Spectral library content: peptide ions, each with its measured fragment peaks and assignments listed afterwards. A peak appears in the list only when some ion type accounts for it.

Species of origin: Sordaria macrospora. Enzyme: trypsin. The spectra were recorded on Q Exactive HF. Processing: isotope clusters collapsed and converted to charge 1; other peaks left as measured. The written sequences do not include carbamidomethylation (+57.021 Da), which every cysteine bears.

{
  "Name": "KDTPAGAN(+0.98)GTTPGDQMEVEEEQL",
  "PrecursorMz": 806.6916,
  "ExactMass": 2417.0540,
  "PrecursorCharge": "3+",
  "productMz": [201.124,226.119,229.119,240.098,241.082,242.150,243.133,244.132,258.108,259.093,260.161,261.089,270.109,297.155,345.177,358.162,370.125,372.177,388.138,398.167,412.181,487.206,499.239,513.273,529.206,630.255,641.327,658.248,729.316,756.357,813.369,896.408,914.419,997.458,1015.464,1284.561,1394.617,1412.620,1525.656,1543.662,1654.689,1672.709],
  "height": [10,8,13,31,38,45,42,10,14,33,21,8,33,8,18,12,12,14,16,39,9,9,11,8,14,7,34,47,7,20,11,22,23,46,100,14,12,20,8,20,11,12],
  "label": ["EV-CO internal","b2-H2O","EV internal","EQ-H2O internal","EE-H2O internal","y2-H2O","y2-NH3","b2","EQ internal","EE internal","y2","ME internal","PGD internal","PAGA internal","b3","EVE internal","EEE-H2O internal","y3-NH3","EEE internal","PGDQ internal","PAGAN(+0.98) internal","EVEE internal","b11-H2O(2+)","b5","PGDQM internal","y5-NH3","b7","PGDQME internal","y6-NH3","b8","b9","b10-H2O","b10","b11-H2O","b11","b14","b15-H2O","b15","b16-H2O","b16","b17-H2O","b17"]
}
Confidence: 0.98

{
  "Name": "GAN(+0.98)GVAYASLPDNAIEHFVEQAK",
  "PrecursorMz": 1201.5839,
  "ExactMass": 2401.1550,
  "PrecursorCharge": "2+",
  "productMz": [235.108,272.125,301.115,329.185,343.162,400.183,443.227,453.210,471.220,475.252,574.320,606.289,616.275,634.281,687.310,705.322,721.392,774.351,792.360,858.447,887.427,905.442,987.491,1100.576,1137.563,1171.614,1285.653,1400.679,1479.728,1480.714,1497.733,1610.820,1697.849,1768.894,1931.958,2002.986,2159.077,2402.157],
  "height": [3,3,3,2,5,6,5,4,5,7,4,4,5,4,2,3,7,3,3,15,4,3,10,5,3,4,11,3,3,9,100,11,26,12,10,10,4,12],
  "label": ["AY internal","N(+0.98)GV internal","b4","y3-NH3","AN(+0.98)GV internal","b5","a6","b6-H2O","b6","y4","y5","a7","b7-H2O","b7","b8-H2O","b8","y6","b9-H2O","b9","y7","b10-H2O","b10","y8","y9","y21(2+)","y10","y11","y12","y13-H2O","y13-NH3","y13","y14","y15","y16","y17","y18","y20","precursor"]
}
Confidence: 0.98

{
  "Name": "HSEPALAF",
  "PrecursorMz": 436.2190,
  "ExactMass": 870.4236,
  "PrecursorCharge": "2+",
  "productMz": [70.066,84.045,86.097,110.072,120.081,157.134,166.087,169.097,185.129,199.110,225.099,227.103,237.124,282.180,336.129,354.141,451.195,494.235,504.221,522.231,607.321,617.305,635.315,706.348],
  "height": [16,4,96,20,91,5,100,4,5,5,17,5,26,3,7,24,3,4,5,43,10,10,18,3],
  "label": ["imm. P","imm. E-H2O","imm. L/I","imm. H","imm. F","AL-CO internal","y1","PA internal","AL internal","EP-CO internal","b2","EP internal","y2","PAL internal","b3-H2O","b3","b4","a5","b5-H2O","b5","a6","b6-H2O","b6","b7"]
}
Confidence: 0.99

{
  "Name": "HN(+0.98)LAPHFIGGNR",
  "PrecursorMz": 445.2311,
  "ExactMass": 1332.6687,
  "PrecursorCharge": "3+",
  "productMz": [110.072,120.081,175.119,253.094,403.205,419.201,437.215,516.291,534.269,643.333,663.359,671.326,800.414,897.470],
  "height": [100,28,20,11,37,9,18,47,17,16,37,31,25,20],
  "label": ["imm. H","imm. F","y1","b2","y4","b4-H2O","b4","y5","b5","a6","y6","b6","y7","y8"]
}
Confidence: 0.98

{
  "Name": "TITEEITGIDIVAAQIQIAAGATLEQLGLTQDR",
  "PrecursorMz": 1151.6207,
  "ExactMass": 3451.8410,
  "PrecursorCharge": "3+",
  "productMz": [242.150,271.140,290.146,313.188,360.140,370.207,384.224,418.204,427.217,445.231,473.224,519.253,556.261,574.273,632.337,669.350,687.359,689.361,770.394,788.406,802.444,827.415,845.427,913.481,930.503,940.500,958.511,1041.536,1055.530,1059.545,1073.538,1168.613,1172.627,1186.623,1255.666,1267.680,1273.676,1285.689,1344.713,1356.729,1384.717,1401.735,1454.760,1472.772,1526.794,1543.808,1656.895,1784.958],
  "height": [9,8,10,7,18,9,8,15,8,7,12,49,22,24,22,23,14,72,14,12,33,19,16,9,39,17,22,8,8,63,18,9,40,13,7,7,55,21,29,21,8,100,8,59,8,73,25,19],
  "label": ["QI internal","AAQ internal","y2","AQI internal","TEE internal","QIQ internal","AAQI internal","y3","b4-H2O","b4","ITEE internal","y4","b5-H2O","b5","y5","b6-H2O","b6","y6","b7-H2O","b7","y7","b8-H2O","b8","y8-NH3","y8","b9-H2O","b9","y9-H2O","b10-H2O","y9","b10","b11-H2O","y10","b11","y11-H2O","b12-H2O","y11","b12","y12","b13","y13-NH3","y13","y14-H2O","y14","y15-NH3","y15","y16","y17"]
}
Confidence: 0.99